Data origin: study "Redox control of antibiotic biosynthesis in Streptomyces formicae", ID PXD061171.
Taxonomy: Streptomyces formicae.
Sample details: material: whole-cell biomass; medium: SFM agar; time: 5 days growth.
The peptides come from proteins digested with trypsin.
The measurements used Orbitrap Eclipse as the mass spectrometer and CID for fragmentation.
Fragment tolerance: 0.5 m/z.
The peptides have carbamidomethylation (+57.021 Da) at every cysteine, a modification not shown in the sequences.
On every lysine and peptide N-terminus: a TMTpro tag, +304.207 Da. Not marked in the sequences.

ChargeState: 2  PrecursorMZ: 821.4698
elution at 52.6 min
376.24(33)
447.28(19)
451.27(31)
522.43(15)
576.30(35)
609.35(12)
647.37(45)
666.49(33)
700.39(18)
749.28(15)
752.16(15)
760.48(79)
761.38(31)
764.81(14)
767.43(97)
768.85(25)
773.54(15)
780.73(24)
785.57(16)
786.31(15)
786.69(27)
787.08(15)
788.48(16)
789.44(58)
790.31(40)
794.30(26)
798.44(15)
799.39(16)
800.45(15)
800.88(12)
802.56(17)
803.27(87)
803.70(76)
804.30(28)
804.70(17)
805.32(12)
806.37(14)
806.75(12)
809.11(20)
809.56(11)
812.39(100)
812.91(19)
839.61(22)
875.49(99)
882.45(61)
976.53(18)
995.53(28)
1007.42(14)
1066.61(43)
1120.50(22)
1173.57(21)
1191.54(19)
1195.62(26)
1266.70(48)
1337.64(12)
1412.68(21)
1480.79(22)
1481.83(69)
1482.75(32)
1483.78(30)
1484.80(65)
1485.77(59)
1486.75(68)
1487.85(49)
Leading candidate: AAEAIDTGSAK, probability 99%
Precursor error: +1.2 ppm
Cleavages seen: 10 of 10
Protein's organism: Streptomyces formicae
Precursor neutral mass: 1640.925 Da
Residues whose order the peaks leave open: none
Peak assignments:
- 376.24: b1
- 447.28: b2
- 451.27: y1
- 522.43: y2
- 576.30: b3
- 609.35: y3
- 647.37: b4
- 666.49: y4
- 760.48: b5
- 761.38: b5 13C
- 767.43: y5
- 812.39: precursor-H2O 2+
- 875.49: b6
- 882.45: y6
- 976.53: b7
- 995.53: y7
- 1066.61: y8
- 1120.50: b9
- 1173.57: b10-H2O
- 1191.54: b10
- 1195.62: y9
- 1266.70: y10